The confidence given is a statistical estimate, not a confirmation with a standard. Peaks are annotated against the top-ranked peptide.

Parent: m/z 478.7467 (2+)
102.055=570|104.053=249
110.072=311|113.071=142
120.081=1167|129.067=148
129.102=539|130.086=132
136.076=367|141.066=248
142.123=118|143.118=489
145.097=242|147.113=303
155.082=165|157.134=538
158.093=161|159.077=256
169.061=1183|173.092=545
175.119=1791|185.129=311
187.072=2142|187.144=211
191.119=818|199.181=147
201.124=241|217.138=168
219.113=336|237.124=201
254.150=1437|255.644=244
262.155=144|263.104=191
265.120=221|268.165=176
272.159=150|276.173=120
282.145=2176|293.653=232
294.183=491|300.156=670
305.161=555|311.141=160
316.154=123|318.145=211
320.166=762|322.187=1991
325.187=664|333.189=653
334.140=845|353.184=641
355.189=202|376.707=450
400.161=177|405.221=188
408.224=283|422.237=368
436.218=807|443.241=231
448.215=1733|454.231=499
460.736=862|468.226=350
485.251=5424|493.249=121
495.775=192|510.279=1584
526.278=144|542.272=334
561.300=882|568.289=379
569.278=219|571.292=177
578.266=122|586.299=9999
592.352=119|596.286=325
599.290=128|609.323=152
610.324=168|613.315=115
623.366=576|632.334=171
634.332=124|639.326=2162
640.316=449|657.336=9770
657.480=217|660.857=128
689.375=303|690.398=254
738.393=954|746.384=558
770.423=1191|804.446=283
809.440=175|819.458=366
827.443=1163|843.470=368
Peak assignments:
- 175.119: y1
- 322.187: y2
- 485.251: y3
- 586.299: y4
- 293.653: y4²⁺
- 657.336: y5
- 770.423: y6
- 827.443: y7
- 187.072: b2
- 300.156: b3
- 158.093: y1-NH3
- 305.161: y2-NH3
- 468.226: y3-NH3
- 568.289: y4-H2O
- 569.278: y4-NH3
- 639.326: y5-H2O
- 640.316: y5-NH3
- 320.166: y5-H2O²⁺
- 376.707: y6-H2O²⁺
- 405.221: y7-H2O²⁺
- 169.061: b2-H2O
- 282.145: b3-H2O
- 353.184: b4-H2O
- 454.231: b5-H2O
- 102.055: a1
- 159.077: a2
- 272.159: a3
- 145.097: int(AT-CO)
- 155.082: int(AT-H2O)
- 157.134: int(LA-CO)
- 173.092: int(AT)
- 185.129: int(LA)
- 237.124: int(TY-CO)
- 265.120: int(TY)
- 311.141: int(YF)
- 120.081: imm(F)
- 136.076: imm(Y)
Proposed peptide: EGLATYFR
Certainty: confident, 99%
Lower-ranked matches: none
Modified residues: none | Elemental formula: C44H65N11O13 | Calculated mass: 955.4763 Da | Error: +2.6 ppm | Bond coverage: 7 of 7 | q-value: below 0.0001 | Protein: Peptidoglycan glycosyltransferase (Celly_1413, F0RHX6) | Protein positions: 275-282

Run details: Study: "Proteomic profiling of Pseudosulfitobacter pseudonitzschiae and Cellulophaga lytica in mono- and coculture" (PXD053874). Organisms in this study: Cellulophaga lytica and Pseudosulfitobacter pseudonitzschiae. Conditions of this sample: material: cells from agar colonies; medium: RMAR agar (1.2% agar). The protease used was trypsin. MS2 spectra: HCD, acquired on Orbitrap Exploris 480.